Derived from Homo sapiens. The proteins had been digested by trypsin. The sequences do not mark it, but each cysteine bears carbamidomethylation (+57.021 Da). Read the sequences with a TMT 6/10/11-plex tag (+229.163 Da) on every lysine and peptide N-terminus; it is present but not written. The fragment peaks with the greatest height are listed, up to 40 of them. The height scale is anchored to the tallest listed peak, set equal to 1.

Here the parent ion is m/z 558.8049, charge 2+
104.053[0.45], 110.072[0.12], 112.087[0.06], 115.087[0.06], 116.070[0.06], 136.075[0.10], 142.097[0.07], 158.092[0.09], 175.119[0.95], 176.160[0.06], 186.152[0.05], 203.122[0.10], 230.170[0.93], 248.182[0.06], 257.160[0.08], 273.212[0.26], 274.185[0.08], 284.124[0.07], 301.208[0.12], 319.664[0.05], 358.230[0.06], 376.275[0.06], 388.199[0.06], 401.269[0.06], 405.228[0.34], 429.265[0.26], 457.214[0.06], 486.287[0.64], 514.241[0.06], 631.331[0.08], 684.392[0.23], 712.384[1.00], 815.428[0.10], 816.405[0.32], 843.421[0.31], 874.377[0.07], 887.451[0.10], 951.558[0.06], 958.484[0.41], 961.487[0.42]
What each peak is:
712.384 → b(6)
175.119 → y(1)
230.170 → intact tag
486.287 → b(4)
104.053 → M immonium
405.228 → y(3)
816.405 → y(8)
843.421 → b(7)
429.265 → b(3)
273.212 → a(1)
684.392 → a(6)
301.208 → b(1)
815.428 → a(7)
158.092 → y(1)-NH3
257.160 → y(2)-NH3
274.185 → y(2)
631.331 → y(5)
284.124 → internal-GPE
112.087 → R-NH3 immonium
358.230 → b(2)
388.199 → y(3)-NH3
401.269 → a(3)
457.214 → internal-PEMV
Proposed peptide: AGAGPEMVR, probability 0.99
Molecular formula: C44[13C]4H82N13[15N]O14S; Calculated monoisotopic mass: 1115.5960 Da; Mass error: -0.7 ppm; Cleavages seen: 7 of 8; Species: Homo sapiens; Measured neutral mass: 1115.595 Da; Stretches of unproven order: P5-E6